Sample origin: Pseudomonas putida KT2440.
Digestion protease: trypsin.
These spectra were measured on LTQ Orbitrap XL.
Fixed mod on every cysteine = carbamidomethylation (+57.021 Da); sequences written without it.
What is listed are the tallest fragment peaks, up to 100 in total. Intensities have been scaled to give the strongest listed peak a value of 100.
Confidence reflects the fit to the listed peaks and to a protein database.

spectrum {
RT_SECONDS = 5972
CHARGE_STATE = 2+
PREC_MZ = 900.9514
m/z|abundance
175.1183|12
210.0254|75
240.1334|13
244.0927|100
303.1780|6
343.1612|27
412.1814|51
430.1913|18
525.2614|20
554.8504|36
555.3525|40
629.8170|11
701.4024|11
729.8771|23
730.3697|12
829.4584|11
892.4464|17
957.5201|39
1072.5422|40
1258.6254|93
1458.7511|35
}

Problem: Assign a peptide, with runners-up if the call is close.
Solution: DQVSIWDQQGNKVQR
Chance of being right: 99%
Other candidates: none close

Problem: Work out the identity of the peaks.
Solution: 244.0927 [b2]; 1258.6254 [y10]; 412.1814 [b4-H2O]; 1072.5422 [y9]; 957.5201 [y8]; 1458.7511 [y12]; 343.1612 [b3]; 729.8771 [y12 2+]; 525.2614 [b5-H2O]; 430.1913 [b4]; 892.4464 [p-NH3 2+]; 175.1183 [y1]; 829.4584 [y7]; 701.4024 [y6]; 629.8170 [y10 2+]; 303.1780 [y2]

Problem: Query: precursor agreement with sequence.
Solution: The error is -1.8 ppm, given a calculated m/z of 900.9530.